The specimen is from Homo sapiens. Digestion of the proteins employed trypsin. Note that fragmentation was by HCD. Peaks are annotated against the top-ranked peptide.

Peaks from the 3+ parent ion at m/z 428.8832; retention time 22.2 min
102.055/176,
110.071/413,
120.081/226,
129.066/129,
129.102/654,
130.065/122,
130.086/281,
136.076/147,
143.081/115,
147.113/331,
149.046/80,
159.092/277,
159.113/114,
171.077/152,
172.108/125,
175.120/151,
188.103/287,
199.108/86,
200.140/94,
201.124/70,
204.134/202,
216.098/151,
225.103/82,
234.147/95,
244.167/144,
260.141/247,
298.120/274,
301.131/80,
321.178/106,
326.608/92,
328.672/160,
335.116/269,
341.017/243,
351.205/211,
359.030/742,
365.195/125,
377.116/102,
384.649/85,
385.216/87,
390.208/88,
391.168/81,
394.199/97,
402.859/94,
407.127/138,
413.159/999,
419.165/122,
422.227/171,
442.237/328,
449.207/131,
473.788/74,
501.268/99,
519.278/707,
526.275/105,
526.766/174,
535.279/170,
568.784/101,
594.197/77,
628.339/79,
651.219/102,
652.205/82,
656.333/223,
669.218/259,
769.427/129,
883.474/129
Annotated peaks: {"147.11": "y1+ +K", "234.15": "y2+ +S", "321.18": "y3+ +S", "422.23": "y4+ +T", "519.28": "y5+ +P", "260.14": "y5++", "656.33": "y6+ +H", "328.67": "y6++", "769.43": "y7+ +L", "385.22": "y7++", "883.47": "y8+ +N", "442.24": "y8++", "535.28": "y9++ +W", "216.10": "b2+ +NT", "129.10": "y1-H2O+", "130.09": "y1-NH3+", "501.27": "y5-H2O+", "526.28": "y9-H2O++", "526.77": "y9-NH3++", "188.10": "a2+", "365.20": "int(NLH)", "110.07": "imm. H", "159.09": "imm. W"}
Best hit: NTWNLHPTSSK
Reliability: 99%
Cleavages seen: 9 of 10; Measured neutral mass: 1283.628 Da; Residues the ladder does not order: N1-T2